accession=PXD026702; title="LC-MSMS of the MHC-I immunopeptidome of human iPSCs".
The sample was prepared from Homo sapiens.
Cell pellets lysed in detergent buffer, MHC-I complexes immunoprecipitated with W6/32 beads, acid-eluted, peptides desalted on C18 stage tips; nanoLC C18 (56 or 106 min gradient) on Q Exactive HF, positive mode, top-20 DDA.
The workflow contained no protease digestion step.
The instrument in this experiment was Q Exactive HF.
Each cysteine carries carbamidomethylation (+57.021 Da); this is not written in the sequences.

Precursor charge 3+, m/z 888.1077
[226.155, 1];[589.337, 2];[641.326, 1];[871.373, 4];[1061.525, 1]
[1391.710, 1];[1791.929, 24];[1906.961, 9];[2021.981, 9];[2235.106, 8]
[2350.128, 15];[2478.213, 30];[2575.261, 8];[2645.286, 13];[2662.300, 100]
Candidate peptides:
1. SPKDNVDDPTGNFRSGPLTGWRVF - good, 90%
Molecular formula: C118H176N34O37
Theoretical neutral mass: 2661.2936 Da
Error: +2.9 ppm
Measured neutral mass: 2661.301 Da
Order taken from the database: N5-V6, P9-F24
Explained peaks: 226.155 -> int. PK, 641.326 -> b6, 871.373 -> b8, 1791.929 -> y16, 1906.961 -> y17, 2021.981 -> y18, 2235.106 -> y20, 2350.128 -> y21, 2478.213 -> y22, 2575.261 -> y23, 2662.300 -> prec